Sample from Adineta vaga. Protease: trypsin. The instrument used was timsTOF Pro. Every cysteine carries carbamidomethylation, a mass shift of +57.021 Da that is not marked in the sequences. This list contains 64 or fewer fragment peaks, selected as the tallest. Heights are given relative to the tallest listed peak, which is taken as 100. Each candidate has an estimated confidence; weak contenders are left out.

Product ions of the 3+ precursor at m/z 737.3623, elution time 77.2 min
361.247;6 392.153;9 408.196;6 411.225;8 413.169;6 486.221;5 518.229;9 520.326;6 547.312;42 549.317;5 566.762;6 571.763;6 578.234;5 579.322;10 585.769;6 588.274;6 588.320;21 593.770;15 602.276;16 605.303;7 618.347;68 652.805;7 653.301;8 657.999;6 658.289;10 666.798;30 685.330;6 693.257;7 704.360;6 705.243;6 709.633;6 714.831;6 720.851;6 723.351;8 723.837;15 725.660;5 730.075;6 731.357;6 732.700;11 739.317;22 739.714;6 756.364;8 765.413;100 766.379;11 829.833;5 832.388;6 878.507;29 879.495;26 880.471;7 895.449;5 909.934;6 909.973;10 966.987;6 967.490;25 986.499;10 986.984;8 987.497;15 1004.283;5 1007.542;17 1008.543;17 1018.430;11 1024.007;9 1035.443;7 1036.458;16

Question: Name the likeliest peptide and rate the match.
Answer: YNNWDKVDPAELFAGETLK
Match confidence: firm, 99%
Lower-ranked matches: none close

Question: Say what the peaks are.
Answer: 361.247 is y3; 547.312 is y5; 618.347 is y6; 765.413 is y7; 878.507 is y8; 1007.542 is y9; 588.320 is y11²⁺; 909.973 is y16²⁺; 966.987 is y17²⁺; 1024.007 is y18²⁺; 392.153 is b3; 578.234 is b4; 693.257 is b5; 1035.443 is b8; 518.229 is b8²⁺; 566.762 is b9²⁺; 602.276 is b10²⁺; 666.798 is b11²⁺; 723.351 is b12²⁺; 832.388 is b14²⁺; 579.322 is y11-H2O²⁺; 1018.430 is b8-NH3; 593.770 is b10-NH3²⁺; 658.289 is b11-NH3²⁺; 714.831 is b12-NH3²⁺; 731.357 is p-H2O³⁺; 411.225 is PAEL internal; 413.169 is DPAE internal; 1008.543 is y9 13C

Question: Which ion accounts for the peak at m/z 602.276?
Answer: The annotation at m/z 602.276 is b10²⁺, which stands for the first 10 residues (YNNWDKVDPA), charge 2+.